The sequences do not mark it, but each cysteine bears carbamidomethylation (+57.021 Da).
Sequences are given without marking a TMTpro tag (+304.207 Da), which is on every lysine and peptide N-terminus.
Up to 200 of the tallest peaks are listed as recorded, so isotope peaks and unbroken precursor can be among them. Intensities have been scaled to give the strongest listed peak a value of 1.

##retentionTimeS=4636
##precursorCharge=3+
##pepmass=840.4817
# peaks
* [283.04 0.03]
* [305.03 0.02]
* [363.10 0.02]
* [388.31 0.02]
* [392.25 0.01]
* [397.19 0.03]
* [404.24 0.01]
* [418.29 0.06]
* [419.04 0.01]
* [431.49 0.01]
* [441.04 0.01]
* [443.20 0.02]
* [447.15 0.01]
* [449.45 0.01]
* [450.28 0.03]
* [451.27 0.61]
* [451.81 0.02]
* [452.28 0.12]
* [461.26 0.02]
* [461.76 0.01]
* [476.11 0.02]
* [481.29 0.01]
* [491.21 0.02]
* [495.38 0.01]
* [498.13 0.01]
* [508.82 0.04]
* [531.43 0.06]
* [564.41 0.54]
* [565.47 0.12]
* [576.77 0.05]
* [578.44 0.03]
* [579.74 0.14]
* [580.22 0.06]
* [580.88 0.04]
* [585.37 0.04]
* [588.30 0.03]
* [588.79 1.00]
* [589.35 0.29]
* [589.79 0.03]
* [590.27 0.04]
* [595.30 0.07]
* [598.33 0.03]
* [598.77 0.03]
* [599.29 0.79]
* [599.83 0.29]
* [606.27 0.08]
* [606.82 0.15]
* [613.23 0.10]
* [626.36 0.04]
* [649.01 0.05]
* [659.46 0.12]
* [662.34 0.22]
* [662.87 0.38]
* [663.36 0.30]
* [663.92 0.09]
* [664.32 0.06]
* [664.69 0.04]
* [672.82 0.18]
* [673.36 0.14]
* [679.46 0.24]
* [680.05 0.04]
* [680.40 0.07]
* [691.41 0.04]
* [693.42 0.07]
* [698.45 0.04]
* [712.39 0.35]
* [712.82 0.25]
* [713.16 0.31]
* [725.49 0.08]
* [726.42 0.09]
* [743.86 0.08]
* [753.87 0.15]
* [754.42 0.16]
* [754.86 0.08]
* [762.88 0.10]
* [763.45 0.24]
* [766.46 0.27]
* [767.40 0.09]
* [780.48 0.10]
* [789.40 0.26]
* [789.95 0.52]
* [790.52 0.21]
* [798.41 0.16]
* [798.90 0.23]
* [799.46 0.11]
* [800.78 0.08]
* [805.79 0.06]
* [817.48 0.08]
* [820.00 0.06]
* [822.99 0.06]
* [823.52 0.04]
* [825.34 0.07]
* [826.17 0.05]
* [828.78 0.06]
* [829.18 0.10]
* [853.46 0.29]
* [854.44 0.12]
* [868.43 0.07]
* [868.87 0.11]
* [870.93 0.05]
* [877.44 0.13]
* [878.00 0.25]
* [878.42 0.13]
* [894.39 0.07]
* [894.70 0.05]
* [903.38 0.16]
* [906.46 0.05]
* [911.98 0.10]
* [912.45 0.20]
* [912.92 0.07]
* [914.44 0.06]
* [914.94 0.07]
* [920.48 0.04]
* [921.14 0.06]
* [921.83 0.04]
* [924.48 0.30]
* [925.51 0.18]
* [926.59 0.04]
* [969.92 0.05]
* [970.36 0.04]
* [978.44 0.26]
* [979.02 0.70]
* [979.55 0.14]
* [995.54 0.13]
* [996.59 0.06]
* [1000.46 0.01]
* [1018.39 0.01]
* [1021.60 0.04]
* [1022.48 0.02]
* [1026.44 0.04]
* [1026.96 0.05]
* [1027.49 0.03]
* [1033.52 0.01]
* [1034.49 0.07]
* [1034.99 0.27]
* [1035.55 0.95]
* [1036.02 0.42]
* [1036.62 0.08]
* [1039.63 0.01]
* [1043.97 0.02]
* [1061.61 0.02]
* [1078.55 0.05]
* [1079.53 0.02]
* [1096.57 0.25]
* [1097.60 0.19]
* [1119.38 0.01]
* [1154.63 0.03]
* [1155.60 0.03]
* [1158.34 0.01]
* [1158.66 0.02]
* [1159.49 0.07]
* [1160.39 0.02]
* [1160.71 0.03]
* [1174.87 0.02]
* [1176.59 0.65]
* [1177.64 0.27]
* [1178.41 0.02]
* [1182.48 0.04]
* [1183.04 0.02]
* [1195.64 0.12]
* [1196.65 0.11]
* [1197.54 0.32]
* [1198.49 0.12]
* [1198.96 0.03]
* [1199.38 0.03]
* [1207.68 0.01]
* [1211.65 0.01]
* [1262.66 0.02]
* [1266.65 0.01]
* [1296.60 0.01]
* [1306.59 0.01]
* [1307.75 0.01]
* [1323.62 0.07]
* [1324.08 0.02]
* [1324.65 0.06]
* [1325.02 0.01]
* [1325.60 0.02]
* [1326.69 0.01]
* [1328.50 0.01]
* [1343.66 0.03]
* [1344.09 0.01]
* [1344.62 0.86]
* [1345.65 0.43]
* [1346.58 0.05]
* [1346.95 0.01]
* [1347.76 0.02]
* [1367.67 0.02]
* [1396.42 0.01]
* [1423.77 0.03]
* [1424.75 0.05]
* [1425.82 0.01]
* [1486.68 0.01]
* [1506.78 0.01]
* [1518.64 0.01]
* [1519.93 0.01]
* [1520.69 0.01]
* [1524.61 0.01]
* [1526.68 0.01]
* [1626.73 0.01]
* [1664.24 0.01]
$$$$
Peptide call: HALVLSNDGLVTAASSDLK (confidence 99%)
Elemental formula: C98[13C]14H189N25[15N]4O35
Monoisotopic mass: 2518.4252 Da
Matched intensity: 34%
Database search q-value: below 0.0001
From protein: Roadblock/LAMTOR2 domain-containing protein (KY5_0534c, A0A291Q1T4)
Residues: 23-41
Order not fixed by the main ion series: H1-L3, L5-D8
Peak assignments: y(1) 451.27, y(2) 564.41, y(3) 679.46, y(4) 766.46, y(5) 853.46, y(6) 924.48, y(7) 995.54, y(8) 1096.57, y(9) 1195.64, b(3) 626.36, b(4) 725.49, b(8) 1154.63, b(9) 1211.65, b(9)++ 606.82, b(10)++ 662.87, b(11) 1423.77, b(11)++ 712.39, b(12)++ 762.88, b(13)++ 798.90, b(15)++ 877.44, b(16)++ 921.14, b(17)++ 979.02, b(18)++ 1035.55, y(3)-NH3 662.34, y(6)-H2O 906.46, y(8)-H2O 1078.55, y(9)-H2O++ 589.35, b(7)-H2O 1021.60, b(12)-H2O++ 753.87, b(16)-H2O++ 911.98, y(2) M+1 565.47, y(4) M+1 767.40, y(5) M+1 854.44, y(7) M+1 996.59, b(7)-H2O M+1 1022.48, y(8) M+1 1097.60, y(9) M+1 1196.65

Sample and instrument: Sample origin: Streptomyces formicae. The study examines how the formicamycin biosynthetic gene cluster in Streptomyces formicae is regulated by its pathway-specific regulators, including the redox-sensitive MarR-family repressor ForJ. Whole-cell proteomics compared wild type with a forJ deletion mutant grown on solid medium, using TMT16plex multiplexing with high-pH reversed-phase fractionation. Recorded for this sample: material: whole-cell biomass; medium: SFM agar; time: 5 days growth. The protease here was trypsin. Note that the data were acquired on Orbitrap Eclipse with CID fragmentation. Fragment masses are of low resolution, good to about 0.5 m/z.